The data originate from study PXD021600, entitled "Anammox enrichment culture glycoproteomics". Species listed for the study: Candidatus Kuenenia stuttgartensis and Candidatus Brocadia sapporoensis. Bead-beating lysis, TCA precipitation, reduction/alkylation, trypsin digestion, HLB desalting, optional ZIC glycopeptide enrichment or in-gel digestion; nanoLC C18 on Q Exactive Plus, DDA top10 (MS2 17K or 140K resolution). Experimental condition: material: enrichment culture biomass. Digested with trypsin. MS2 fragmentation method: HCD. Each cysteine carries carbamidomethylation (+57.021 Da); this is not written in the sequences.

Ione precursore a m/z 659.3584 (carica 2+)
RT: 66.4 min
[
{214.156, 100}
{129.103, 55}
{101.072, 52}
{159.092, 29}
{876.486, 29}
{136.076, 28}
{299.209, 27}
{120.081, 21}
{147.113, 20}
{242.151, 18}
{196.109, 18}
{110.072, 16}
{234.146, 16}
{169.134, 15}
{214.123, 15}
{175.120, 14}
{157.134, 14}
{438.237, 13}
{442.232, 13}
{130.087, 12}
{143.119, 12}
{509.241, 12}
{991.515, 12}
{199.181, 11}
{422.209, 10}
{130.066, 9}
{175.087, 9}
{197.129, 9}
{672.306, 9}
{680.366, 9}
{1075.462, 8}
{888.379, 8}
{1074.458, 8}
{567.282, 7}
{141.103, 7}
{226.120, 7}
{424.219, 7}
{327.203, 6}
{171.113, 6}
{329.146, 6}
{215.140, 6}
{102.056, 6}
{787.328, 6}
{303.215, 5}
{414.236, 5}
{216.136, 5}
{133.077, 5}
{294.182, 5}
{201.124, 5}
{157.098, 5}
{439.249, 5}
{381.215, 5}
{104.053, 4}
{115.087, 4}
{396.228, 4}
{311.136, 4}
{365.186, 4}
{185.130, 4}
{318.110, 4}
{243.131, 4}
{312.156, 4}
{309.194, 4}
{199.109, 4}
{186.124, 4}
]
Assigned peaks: 102.06: immonium E, 120.08: immonium F, 129.10: a(1), 130.09: y(1)-NH3, 147.11: y(1), 157.10: b(1), 186.12: a(2), 196.11: b(2)-H2O, 214.12: b(2), 294.18: y(2), 299.21: a(3), 309.19: b(3)-H2O, 312.16: int. DPV, 327.20: b(3), 381.22: y(3), 414.24: a(4), 424.22: b(4)-H2O, 438.24: y(4), 442.23: b(4), 567.28: y(5), 680.37: y(6), 876.49: y(8), 991.52: y(9)
Match: (+27.99)-KGIDPVLEGSFK
Chance of being right: 0.75
Could also be: K(+27.99)GIDPVLEGSFK [0.10]